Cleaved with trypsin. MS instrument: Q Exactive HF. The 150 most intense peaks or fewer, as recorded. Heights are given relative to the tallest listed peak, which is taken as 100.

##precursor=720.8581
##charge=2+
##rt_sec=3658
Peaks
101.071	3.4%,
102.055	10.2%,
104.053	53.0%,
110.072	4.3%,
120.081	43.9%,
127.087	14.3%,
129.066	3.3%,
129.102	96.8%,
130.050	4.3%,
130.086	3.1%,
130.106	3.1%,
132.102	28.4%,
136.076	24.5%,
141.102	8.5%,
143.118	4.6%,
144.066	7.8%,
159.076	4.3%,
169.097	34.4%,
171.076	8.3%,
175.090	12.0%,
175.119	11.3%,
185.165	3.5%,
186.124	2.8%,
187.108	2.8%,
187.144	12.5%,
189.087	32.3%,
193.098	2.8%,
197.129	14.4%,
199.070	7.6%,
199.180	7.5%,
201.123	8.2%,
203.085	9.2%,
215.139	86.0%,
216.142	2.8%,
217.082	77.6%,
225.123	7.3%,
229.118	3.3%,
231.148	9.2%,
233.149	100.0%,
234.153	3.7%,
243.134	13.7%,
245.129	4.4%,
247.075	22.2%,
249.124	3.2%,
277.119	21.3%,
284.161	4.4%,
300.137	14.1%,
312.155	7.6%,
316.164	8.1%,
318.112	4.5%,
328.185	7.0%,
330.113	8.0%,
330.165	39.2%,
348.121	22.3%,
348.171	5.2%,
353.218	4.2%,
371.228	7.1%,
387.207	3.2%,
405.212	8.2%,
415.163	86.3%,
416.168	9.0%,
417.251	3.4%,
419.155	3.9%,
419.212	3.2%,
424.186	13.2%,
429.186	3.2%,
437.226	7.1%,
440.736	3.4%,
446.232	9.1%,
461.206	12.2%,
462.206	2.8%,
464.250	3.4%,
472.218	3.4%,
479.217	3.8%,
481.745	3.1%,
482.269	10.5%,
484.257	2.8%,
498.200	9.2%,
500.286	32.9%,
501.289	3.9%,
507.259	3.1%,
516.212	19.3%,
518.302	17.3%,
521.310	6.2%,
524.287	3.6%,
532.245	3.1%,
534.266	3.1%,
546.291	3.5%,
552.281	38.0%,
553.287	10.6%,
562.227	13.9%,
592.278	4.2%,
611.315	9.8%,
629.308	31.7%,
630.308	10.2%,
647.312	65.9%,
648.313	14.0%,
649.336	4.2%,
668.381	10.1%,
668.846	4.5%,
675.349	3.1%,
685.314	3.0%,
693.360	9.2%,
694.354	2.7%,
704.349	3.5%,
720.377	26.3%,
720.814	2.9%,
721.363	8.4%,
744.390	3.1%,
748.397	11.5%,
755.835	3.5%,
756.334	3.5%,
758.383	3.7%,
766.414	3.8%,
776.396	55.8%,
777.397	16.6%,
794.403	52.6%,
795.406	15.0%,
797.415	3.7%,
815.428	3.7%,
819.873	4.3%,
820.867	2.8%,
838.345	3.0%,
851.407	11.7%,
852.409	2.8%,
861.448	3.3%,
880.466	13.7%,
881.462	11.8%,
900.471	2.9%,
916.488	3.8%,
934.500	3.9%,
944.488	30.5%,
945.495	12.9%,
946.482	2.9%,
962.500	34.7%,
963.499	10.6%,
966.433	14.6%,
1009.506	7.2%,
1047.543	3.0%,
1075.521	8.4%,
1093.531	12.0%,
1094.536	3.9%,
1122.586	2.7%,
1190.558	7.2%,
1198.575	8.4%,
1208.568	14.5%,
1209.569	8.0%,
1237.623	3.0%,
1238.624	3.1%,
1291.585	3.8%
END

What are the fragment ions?
* 132.102 = y(1) +L
* 233.149 = y(2) +T
* 348.171 = y(3) +D
* 479.217 = y(4) +M
* 647.312 = y(6) +PA
* 1198.575 = y(10)
* 243.134 = b(2) +EI
* 371.228 = b(3) +K
* 518.302 = b(4) +F
* 794.403 = b(6) +EF
* 446.232 = b(7)²⁺ +P
* 962.500 = b(8) +A
* 481.745 = b(8)²⁺
* 1093.531 = b(9) +M
* 1208.568 = b(10) +D
* 330.165 = y(3)-H2O
* 461.206 = y(4)-H2O
* 532.245 = y(5)-H2O
* 629.308 = y(6)-H2O
* 225.123 = b(2)-H2O
* 353.218 = b(3)-H2O
* 500.286 = b(4)-H2O
* 776.396 = b(6)-H2O
* 437.226 = b(7)-H2O²⁺
* 944.488 = b(8)-H2O
* 1075.521 = b(9)-H2O
* 1190.558 = b(10)-H2O
* 1291.585 = b(11)-H2O
* 102.055 = a(1)
* 215.139 = a(2)
* 766.414 = a(6)
* 934.500 = a(8)
* 141.102 = int. PA-CO
* 169.097 = int. PA
* 175.090 = int. AM-CO
* 189.087 = int. DT-CO
* 199.070 = int. DT-H2O
* 203.085 = int. AM
* 217.082 = int. DT
* 245.129 = int. FP
* 247.075 = int. MD
* 249.124 = int. FE-CO
* 277.119 = int. FE
* 300.137 = int. PAM
* 316.164 = int. FPA
* 318.112 = int. AMD
* 330.113 = int. MDT-H2O
* 348.121 = int. MDT
* 405.212 = int. KFE
* 415.163 = int. PAMD
* 424.186 = int. FEF
* 516.212 = int. PAMDT
* 552.281 = int. KFEF
* 104.053 = immonium M
* 120.081 = immonium F
* 216.142 = a(2)+i
* 234.153 = y(2)+i
* 416.168 = int. PAMD+i
* 462.206 = y(4)-H2O+i
* 501.289 = b(4)-H2O+i
* 553.287 = int. KFEF+i
* 630.308 = y(6)-H2O+i
* 648.313 = y(6)+i
* 777.397 = b(6)-H2O+i
* 795.406 = b(6)+i
* 945.495 = b(8)-H2O+i
* 963.499 = b(8)+i
* 1094.536 = b(9)+i
* 1209.569 = b(10)+i

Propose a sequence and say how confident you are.
EIKFEFPAMDTL, probability 99%

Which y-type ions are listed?
y1, y2, y3, y4, y6 and y10.

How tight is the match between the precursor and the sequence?
Against the calculated m/z of 720.8576, the error is +0.7 ppm.

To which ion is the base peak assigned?
The ion observed at m/z 233.149 is y(2). It represents the last 2 residues (TL), charge 1+.